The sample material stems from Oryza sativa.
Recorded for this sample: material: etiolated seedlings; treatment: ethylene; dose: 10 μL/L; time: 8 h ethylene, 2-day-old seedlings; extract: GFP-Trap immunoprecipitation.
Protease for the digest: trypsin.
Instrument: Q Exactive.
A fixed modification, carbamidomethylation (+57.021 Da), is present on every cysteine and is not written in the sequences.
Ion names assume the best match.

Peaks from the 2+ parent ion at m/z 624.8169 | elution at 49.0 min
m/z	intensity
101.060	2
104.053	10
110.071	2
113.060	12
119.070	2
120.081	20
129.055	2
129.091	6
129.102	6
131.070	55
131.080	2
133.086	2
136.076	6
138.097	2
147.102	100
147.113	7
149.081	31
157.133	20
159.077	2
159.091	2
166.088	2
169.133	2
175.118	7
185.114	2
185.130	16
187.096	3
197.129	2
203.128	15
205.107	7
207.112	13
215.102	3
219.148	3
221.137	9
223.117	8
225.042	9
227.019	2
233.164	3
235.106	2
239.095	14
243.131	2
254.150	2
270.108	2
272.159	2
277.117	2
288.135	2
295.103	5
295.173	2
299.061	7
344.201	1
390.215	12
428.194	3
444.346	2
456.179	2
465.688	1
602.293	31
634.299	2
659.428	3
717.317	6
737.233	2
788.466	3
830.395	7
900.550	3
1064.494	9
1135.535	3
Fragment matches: 120.081 = imm. F, 129.102 = y1-H2O, 147.113 = y1, 157.133 = a2, 159.091 = imm. W, 185.130 = b2, 254.150 = b3-H2O, 270.108 = int(PDG), 272.159 = b3, 390.215 = y3, 602.293 = y5, 717.317 = y6, 830.395 = y7, 1064.494 = y9, 1135.535 = y10
Match: IASFLDPDGWK
Chance of being right: 99%
Modifications: none
Calculated monoisotopic mass: 1247.6186 Da
Precursor mass error: +0.5 ppm
Bond coverage: 8 of 10
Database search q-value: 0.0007
Stretches of unproven order: P7-D8, G9-W10